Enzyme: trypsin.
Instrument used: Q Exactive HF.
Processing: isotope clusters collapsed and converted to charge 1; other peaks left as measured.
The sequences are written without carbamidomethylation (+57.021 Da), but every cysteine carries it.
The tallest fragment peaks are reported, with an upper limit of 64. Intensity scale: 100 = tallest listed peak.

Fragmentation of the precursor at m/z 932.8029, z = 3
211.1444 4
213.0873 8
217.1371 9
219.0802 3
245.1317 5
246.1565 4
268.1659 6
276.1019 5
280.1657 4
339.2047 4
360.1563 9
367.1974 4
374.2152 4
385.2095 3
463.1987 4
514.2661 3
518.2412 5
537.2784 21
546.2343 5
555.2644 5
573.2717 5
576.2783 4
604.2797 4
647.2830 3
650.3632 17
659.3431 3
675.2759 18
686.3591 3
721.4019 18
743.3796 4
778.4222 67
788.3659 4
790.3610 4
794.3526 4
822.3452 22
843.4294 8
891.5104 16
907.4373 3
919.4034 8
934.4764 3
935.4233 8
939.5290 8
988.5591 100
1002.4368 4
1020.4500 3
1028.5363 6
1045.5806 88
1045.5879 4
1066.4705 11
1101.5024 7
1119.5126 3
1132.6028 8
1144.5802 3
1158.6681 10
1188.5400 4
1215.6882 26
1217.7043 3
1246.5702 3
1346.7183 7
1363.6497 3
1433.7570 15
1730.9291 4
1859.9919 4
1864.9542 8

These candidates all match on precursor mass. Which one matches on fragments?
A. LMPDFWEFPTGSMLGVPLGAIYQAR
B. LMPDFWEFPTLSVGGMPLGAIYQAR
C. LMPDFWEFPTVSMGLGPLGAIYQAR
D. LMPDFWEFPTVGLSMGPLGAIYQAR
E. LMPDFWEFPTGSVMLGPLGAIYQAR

The answer is LMPDFWEFPTVSMGLGPLGAIYQAR, option C.

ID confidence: 99%
Matched peaks:
- y9, 988.56
- y10, 1045.58
- y7, 778.42
- y12, 1215.69
- internal-PDFWEF, 822.35
- y4, 537.28
- internal-PDFWE, 675.28
- y6, 721.40
- y5, 650.36
- y8, 891.51
- y14, 1433.76
- b8, 1066.47
- y11, 1158.67
- a2, 217.14
- internal-PDF, 360.16
- internal-PD, 213.09
- b7, 919.40
- y13, 1346.72
- internal-LGP, 268.17
- b2, 245.13
- internal-PTVSMG, 573.27
- internal-PDFW, 546.23
- internal-SMG, 276.10
- y17, 1730.93
- b6, 790.36
- y3, 374.22
- b5, 604.28
- internal-FWE, 463.20
- internal-PLGA, 339.20
- y18-H2O, 1859.99
- internal-PL, 211.14
- y2, 246.16
- b10-H2O, 1246.57
- b11, 1363.65
- internal-PTVS, 385.21
- internal-SM, 219.08